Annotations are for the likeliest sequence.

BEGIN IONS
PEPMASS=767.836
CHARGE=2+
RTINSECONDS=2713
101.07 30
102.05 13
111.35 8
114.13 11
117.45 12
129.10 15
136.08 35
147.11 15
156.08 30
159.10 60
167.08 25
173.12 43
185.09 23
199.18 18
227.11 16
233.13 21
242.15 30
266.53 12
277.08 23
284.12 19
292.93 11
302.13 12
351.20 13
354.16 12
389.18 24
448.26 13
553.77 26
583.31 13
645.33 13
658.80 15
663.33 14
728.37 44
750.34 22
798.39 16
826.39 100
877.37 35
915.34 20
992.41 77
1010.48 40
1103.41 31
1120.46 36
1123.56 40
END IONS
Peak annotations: 728.37: y7+, 1120.46: y10+, 877.37: y8+, 1103.41: y10-NH3+, 101.07: immonium Q, 284.12: b3-H2O+, 147.11: y1+, 129.10: y1-H2O+, 302.13: b3+
Rank 1: EATLQDC[Methylthio]PSGPWGK (0.90)
PTMs: methylthio (MMTS) blocking on C7
Calculated mass: 1533.6592 Da
Matched intensity: 22%
Bonds covered: 5 of 13
Protein: CD5 antigen-like (CD5L, O43866)
Location: 212-225
Precursor neutral mass: 1533.657 Da
Order not fixed by the main ion series: E1-T3, Q5-D6, P8-G13

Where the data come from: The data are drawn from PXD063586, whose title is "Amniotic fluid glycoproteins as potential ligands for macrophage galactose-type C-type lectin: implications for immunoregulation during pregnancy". The sample originates from Homo sapiens. Sample conditions: material: amniotic fluid. enzyme=trypsin. Tandem mass spectra were obtained on Orbitrap Exploris 480.